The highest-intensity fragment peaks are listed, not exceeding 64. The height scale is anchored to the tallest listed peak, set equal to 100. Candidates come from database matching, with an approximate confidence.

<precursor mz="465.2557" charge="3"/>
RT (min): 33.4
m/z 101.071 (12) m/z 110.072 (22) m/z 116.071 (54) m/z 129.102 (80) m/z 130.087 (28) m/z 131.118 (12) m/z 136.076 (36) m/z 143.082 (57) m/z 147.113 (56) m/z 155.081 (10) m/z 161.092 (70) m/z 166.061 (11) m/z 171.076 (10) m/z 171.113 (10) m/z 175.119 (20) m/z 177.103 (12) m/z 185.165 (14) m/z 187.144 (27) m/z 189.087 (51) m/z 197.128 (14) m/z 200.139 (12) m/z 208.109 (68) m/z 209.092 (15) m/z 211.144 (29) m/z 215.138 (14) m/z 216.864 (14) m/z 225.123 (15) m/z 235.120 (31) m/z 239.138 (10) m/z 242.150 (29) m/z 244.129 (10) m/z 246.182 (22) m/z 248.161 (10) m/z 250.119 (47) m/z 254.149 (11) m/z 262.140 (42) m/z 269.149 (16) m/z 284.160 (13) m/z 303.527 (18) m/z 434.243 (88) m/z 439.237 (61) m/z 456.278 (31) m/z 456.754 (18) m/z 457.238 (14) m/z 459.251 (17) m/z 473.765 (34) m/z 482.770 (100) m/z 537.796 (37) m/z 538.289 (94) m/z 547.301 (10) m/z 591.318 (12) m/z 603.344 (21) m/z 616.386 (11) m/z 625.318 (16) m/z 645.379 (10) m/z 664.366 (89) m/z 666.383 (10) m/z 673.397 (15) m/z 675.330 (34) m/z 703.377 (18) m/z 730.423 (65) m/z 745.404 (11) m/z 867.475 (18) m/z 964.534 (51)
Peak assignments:
y(9)^2: 482.77
y(10)-NH3^2: 538.29
y(8)^2: 434.24
a(2): 161.09
y(7): 730.42
y(9): 964.53
b(2): 189.09
y(10)-H2O^2: 537.80
y(9)-H2O^2: 473.77
imm H: 110.07
y(11)^2: 603.34
y(1): 175.12
y(8): 867.48
p-H2O^3: 459.25
y(6): 673.40
b(3)-H2O: 284.16
imm Q: 101.07
y(5): 616.39
b(2)-H2O: 171.08
Putative peptide: STIQPHGGTLINR
Posterior probability: 0.99
Mods: none
Formula: C59H100N20O19
Calculated mass: 1392.7474 Da
Matched intensity: 39%
Bonds covered: 7 of 12
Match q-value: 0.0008
Precursor neutral mass: 1392.745 Da
Order not fixed by the main ion series: S1-T2, I3-Q4, T9-N12

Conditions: Taxonomy: Cohnella sp. Recorded for this sample: strain: 56 VKM B-36720; genome: JAZDQE000000000; material: culture supernatant (secretome); extract: in-gel tryptic digest. The peptides come from proteins digested with trypsin. Acquisition: HCD on Q Exactive HF.